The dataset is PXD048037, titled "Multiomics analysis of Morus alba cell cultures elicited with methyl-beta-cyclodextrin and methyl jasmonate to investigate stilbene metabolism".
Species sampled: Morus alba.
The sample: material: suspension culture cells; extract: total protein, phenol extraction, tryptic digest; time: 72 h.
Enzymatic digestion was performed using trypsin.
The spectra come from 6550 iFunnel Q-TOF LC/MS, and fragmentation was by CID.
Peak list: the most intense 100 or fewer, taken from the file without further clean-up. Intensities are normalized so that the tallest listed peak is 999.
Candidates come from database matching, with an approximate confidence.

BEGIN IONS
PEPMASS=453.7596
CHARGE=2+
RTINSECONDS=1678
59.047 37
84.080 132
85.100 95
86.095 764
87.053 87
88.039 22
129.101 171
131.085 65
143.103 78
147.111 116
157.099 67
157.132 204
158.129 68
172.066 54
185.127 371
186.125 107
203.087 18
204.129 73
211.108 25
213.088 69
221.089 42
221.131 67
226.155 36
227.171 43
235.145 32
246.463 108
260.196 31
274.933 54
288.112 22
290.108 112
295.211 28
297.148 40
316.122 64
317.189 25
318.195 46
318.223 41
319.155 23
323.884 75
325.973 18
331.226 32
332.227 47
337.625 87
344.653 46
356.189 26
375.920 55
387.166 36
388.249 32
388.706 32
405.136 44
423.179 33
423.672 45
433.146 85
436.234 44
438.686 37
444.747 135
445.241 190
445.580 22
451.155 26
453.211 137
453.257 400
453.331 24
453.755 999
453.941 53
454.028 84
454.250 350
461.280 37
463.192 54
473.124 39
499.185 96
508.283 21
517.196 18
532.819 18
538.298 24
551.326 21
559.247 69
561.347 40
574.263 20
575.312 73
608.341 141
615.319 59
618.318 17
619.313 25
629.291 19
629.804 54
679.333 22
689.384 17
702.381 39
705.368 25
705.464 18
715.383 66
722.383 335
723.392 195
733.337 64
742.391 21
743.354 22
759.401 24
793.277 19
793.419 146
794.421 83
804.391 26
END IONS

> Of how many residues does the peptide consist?
It contains 9 residues.

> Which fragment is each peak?
147.111 → y1
260.196 → y2
388.249 → y4
551.326 → y5
608.341 → y6
722.383 → y7
793.419 → y8
185.127 → b2
356.189 → b4
129.101 → y1-18
705.368 → y7-17
388.706 → y8-17^2
559.247 → b6-17
629.291 → b7-18
742.391 → b8-18
157.132 → a2
444.747 → parent-18^2
445.241 → parent-17^2
453.755 → parent^2
221.089 → int. GY
84.080 → K-17 immonium
86.095 → L/I immonium
723.392 → y7 M+1
794.421 → y8 M+1

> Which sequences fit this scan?
- LANGYGALK | 90%

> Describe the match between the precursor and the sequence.
Referenced to the computed m/z of 453.7558, the error is +8.4 ppm.

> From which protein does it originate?
Hsp70-binding protein 1 (L484_009458, W9RWP5, Morus notabilis), residues 182 to 190.

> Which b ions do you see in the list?
b2 and b4.